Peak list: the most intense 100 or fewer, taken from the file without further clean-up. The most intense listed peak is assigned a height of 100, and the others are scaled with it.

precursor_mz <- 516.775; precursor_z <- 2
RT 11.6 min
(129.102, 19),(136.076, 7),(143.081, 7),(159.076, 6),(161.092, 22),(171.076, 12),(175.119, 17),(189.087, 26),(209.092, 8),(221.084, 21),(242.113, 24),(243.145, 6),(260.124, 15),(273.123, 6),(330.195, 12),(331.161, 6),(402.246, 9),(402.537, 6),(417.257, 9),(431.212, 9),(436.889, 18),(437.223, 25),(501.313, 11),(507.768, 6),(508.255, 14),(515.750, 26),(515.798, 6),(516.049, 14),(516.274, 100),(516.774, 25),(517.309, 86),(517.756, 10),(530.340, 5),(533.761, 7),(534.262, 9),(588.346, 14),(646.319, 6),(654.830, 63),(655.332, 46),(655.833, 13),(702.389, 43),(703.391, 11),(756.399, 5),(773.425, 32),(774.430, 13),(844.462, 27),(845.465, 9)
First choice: TSAANSVQVR
Match confidence: 99%
Lower-ranked matches: n/a
Modified residues: none; Intensity explained: 38%; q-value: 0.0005; Order not fixed by the main ion series: T1-S2, Q8-V9
Peaks accounted for:
ion	m/z
internal-AA	143.081
internal-SA	159.076
a2	161.092
b2-H2O	171.076
y1	175.119
b2	189.087
b3-H2O	242.113
b3	260.124
b4	331.161
y3	402.246
y4	501.313
p-H2O 2+	507.768
p 2+	516.774
y5	588.346
y6	702.389
y6 isotope	703.391
y7-NH3	756.399
y7	773.425
y7 isotope	774.430
y8	844.462
y8 isotope	845.465

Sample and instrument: Peptides were produced with trypsin as the protease. Measurements were performed with Orbitrap Astral as the instrument.